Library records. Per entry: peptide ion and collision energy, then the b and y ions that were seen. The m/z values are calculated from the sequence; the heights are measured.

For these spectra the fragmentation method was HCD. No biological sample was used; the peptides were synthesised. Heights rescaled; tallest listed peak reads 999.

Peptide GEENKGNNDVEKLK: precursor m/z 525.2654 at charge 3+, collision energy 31
147.113 Th, 390 y1
187.071 Th, 999 b2
260.197 Th, 240 y2
308.705 Th, 200 y5 2+
316.114 Th, 100 b3
366.219 Th, 90 y6 2+
388.292 Th, 170 y3
423.240 Th, 190 y7 2+
480.261 Th, 120 y8 2+
508.772 Th, 729 y9 2+
517.334 Th, 859 y4
558.252 Th, 260 b5
615.273 Th, 70 b6
616.403 Th, 659 y5
629.841 Th, 559 y11 2+
694.362 Th, 999 y12 2+
731.430 Th, 290 y6
758.884 Th, 110 y13 2+
845.473 Th, 140 y7
958.386 Th, 180 b9
1016.537 Th, 190 y9

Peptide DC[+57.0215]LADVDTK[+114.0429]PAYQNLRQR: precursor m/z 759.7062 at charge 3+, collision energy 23
276.065 Th, 350 b2
389.149 Th, 200 b3
460.186 Th, 110 b4
573.312 Th, 90 y9 2+
575.213 Th, 60 b5
674.281 Th, 40 b6
694.381 Th, 40 y10 2+
744.905 Th, 140 y11 2+
802.419 Th, 380 y12 2+
851.953 Th, 290 y13 2+
909.466 Th, 709 y14 2+
944.985 Th, 999 y15 2+
1001.527 Th, 500 y16 2+
1132.494 Th, 10 b9

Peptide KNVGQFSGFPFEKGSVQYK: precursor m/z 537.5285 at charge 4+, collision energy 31
147.113 Th, 70 y1
310.176 Th, 90 y2
342.214 Th, 80 b3
381.201 Th, 30 b7 2+
394.877 Th, 140 y10 3+
399.235 Th, 40 b4
405.229 Th, 30 y7 2+
438.235 Th, 30 y3
443.899 Th, 20 y11 3+
469.751 Th, 40 y8 2+
527.294 Th, 260 b5
537.303 Th, 40 y4
543.285 Th, 70 y9 2+
591.811 Th, 999 y10 2+
624.335 Th, 20 y5
665.346 Th, 110 y11 2+
674.362 Th, 120 b6
681.357 Th, 130 y6
693.856 Th, 300 y12 2+
737.372 Th, 280 y13 2+
761.394 Th, 20 b7
762.386 Th, 20 b14 2+
809.452 Th, 80 y7
810.906 Th, 90 y14 2+
818.416 Th, 80 b8
938.494 Th, 80 y8
1085.563 Th, 30 y9
1182.615 Th, 60 y10